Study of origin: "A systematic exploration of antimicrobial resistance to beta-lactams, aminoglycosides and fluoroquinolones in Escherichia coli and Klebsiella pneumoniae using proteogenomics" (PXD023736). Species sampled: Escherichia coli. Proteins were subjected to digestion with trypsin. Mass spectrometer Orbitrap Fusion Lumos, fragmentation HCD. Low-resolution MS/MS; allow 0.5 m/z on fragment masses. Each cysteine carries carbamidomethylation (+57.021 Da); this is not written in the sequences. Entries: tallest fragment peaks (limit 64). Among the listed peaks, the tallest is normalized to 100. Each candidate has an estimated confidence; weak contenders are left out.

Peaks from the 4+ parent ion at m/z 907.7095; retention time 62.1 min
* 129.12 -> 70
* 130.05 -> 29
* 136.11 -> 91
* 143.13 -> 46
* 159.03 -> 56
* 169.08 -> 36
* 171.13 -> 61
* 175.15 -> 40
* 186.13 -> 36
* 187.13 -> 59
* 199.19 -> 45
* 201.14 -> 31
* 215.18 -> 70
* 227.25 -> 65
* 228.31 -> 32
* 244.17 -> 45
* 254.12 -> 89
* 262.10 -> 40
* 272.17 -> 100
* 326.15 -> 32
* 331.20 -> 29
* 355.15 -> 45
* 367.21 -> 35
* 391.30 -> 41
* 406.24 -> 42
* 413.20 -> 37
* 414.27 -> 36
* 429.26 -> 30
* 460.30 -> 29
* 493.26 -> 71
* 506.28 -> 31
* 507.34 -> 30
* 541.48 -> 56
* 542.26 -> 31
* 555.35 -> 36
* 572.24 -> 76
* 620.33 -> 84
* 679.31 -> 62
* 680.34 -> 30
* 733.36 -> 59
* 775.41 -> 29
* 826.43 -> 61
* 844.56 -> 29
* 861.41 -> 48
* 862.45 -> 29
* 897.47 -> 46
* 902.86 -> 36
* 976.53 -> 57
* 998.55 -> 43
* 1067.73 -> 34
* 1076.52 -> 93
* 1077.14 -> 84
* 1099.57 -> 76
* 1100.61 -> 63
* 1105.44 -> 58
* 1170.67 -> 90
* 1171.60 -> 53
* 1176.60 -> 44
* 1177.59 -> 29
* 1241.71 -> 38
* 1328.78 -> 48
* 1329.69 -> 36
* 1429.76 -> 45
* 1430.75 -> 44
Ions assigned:
mz,ion
175.15,y1
262.10,y2
391.30,y3
506.28,y4
620.33,y5
733.36,y6
861.41,y7
976.53,y8
1105.44,y9
1176.60,y10
1077.14,y28³⁺
186.13,b2
1067.73,b9
826.43,b15²⁺
844.56,y7-NH3
136.11,immonium Y
862.45,y7 M+1
1177.59,y10 M+1
Leading candidate: GKTLYEVLYATPEVSKFPVSELAEDQLNDESR
Conf.: fairly high, 90%
Modifications: none | Elemental formula: C161H251N39O56 | Calculated monoisotopic mass: 3626.7992 Da | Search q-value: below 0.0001 | Taxon: Escherichia coli | Neutral mass: 3626.809 Da | Order not shown by the fragments: G1-K2, T3-L4, Y5-Y9, A10-S15, K16-L22